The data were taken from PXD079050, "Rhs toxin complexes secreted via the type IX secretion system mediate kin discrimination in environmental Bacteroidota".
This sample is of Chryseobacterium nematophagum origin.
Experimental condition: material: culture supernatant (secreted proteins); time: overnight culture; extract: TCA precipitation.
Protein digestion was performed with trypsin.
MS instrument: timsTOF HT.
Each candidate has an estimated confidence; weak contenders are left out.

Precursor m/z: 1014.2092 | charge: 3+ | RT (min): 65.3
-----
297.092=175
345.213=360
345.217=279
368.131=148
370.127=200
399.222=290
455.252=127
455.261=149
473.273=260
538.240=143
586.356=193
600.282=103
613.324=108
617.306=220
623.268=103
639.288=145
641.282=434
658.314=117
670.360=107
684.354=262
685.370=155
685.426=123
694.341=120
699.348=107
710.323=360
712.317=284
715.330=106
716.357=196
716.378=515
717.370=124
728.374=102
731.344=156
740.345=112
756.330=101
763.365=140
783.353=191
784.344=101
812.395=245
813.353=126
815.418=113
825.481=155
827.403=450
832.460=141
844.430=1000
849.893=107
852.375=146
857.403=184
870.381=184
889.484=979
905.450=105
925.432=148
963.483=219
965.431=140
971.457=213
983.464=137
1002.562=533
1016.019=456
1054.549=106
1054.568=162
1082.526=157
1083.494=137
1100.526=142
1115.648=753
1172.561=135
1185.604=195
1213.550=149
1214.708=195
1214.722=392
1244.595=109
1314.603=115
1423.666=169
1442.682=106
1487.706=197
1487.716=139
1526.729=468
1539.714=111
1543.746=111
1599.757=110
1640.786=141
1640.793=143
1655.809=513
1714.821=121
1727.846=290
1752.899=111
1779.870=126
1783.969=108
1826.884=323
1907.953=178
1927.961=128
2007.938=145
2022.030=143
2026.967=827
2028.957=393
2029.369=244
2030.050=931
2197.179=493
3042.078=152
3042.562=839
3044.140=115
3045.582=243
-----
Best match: LAGGGNFVQPLMADNNGGLVLLGM[Oxidation]VIQPTK
Reliability: near certain
Modified residues: oxidation on M24
Formula: C134H222N36O40S2
Calculated monoisotopic mass: 3039.5885 Da
Explained intensity: 34%
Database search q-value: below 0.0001
Protein match: G-D-S-L family lipolytic protein (D1632_02815, A0A3M7LH98)
Organism: Chryseobacterium nematophagum
Order taken from the database: L1-F7, P10-L11, A13-N16, G17-L19, P28-K30
Explained peaks: 345.213 -> y3, 455.261 -> y4-H2O, 473.273 -> y4, 586.356 -> y5, 600.282 -> b7-NH3, 617.306 -> b7, 685.426 -> y6, 699.348 -> b8-NH3, 716.378 -> b8, 825.481 -> y8-CH4SO, 827.403 -> b9-NH3, 832.460 -> y7, 844.430 -> b9, 889.484 -> y8, 1002.562 -> y9, 1054.568 -> b11, 1115.648 -> y10, 1185.604 -> b12, 1214.722 -> y11, 1599.757 -> b16, 1826.884 -> b19, 1907.953 -> b20-H2O, 2022.030 -> b21-NH3, 2197.179 -> y21